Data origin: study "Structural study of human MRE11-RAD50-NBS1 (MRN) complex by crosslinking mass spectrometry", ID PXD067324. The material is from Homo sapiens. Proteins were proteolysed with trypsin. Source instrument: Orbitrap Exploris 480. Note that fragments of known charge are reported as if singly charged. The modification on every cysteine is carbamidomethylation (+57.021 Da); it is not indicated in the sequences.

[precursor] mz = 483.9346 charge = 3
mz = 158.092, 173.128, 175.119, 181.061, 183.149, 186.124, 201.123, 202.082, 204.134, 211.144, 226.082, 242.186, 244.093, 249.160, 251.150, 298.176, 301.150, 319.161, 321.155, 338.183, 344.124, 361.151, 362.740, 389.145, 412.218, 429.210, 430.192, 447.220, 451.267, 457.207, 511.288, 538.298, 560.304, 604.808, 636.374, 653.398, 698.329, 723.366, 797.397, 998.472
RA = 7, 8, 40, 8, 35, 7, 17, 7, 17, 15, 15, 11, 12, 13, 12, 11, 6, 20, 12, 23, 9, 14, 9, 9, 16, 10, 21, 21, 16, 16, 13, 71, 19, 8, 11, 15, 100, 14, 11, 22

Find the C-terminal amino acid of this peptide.
Arginine [R].

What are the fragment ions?
y1-NH3 = 158.092; internal LS-CO = 173.128; y1 = 175.119; internal PL-CO = 183.149; internal LS = 201.123; internal SN = 202.082; internal PL = 211.144; b2 = 242.186; internal PLS = 298.176; internal SNV = 301.150; y2-NH3 = 321.155; y2 = 338.183; internal CSL = 361.151; internal PLSN = 412.218; y7-H2O(2+) = 447.220; y3 = 451.267; internal PLSNV = 511.288; y4 = 538.298; y10(2+) = 604.808; b6-NH3 = 636.374; b6 = 653.398; y5 = 698.329; y6 = 797.397; y8 = 998.472

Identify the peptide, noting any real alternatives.
LKPLSNVCSLYR - 99%